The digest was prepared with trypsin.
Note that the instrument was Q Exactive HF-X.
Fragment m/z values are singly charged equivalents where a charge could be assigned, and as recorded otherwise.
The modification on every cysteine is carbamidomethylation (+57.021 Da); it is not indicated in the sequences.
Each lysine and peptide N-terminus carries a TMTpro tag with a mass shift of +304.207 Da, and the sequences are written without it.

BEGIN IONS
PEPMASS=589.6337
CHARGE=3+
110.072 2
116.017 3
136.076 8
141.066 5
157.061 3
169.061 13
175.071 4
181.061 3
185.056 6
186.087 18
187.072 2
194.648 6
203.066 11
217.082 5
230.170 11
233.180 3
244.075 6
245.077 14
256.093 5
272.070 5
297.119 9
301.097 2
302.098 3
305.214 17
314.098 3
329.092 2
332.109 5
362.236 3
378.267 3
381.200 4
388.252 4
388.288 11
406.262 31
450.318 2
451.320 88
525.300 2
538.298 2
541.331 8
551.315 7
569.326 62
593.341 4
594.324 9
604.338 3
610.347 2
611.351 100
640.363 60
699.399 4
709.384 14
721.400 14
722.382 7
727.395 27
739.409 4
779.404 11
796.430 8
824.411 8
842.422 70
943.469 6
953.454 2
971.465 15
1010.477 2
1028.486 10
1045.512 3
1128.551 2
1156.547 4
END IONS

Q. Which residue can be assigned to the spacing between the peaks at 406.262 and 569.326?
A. The gap comes to 163.064. The residue that fits is tyrosine (Y), residue mass 163.063.

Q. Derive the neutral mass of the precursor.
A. Mass (neutral) 1765.879 Da, computed as (m/z − 1.00728) × 3.

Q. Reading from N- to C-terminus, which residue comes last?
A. The residue is lysine (K).

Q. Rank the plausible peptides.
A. TYASDEGQCK 99%

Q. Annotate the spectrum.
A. {"136.076": "immonium Y", "169.061": "EG-H2O internal", "175.071": "SD-CO internal", "185.056": "SD-H2O internal", "186.087": "GQ internal", "187.072": "EG internal", "203.066": "SD internal", "217.082": "DE-CO internal", "245.077": "DE internal", "302.098": "DEG internal", "305.214": "intact tag", "314.098": "SDE-H2O internal", "332.109": "SDE internal", "378.267": "a1", "406.262": "b1", "451.320": "y1", "541.331": "a2", "551.315": "b2-H2O", "569.326": "b2", "593.341": "y2-H2O", "594.324": "y2-NH3", "611.351": "y2", "640.363": "b3", "699.399": "a4", "709.384": "b4-H2O", "721.400": "y3-H2O", "722.382": "y3-NH3", "727.395": "b4", "739.409": "y3", "779.404": "y4-NH3", "796.430": "y4", "824.411": "b5-H2O", "842.422": "b5", "943.469": "a6", "953.454": "b6-H2O", "971.465": "b6", "1010.477": "b7-H2O", "1028.486": "b7", "1128.551": "a8", "1156.547": "b8"}

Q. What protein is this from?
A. Titin (TTN, A0A9F5I8Y1), residues 2486 to 2495.

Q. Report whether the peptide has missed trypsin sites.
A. It has none.

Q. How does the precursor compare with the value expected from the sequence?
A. From the calculated m/z, 589.6340, an error of -0.5 ppm follows.

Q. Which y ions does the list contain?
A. y1, y2, y3 and y4.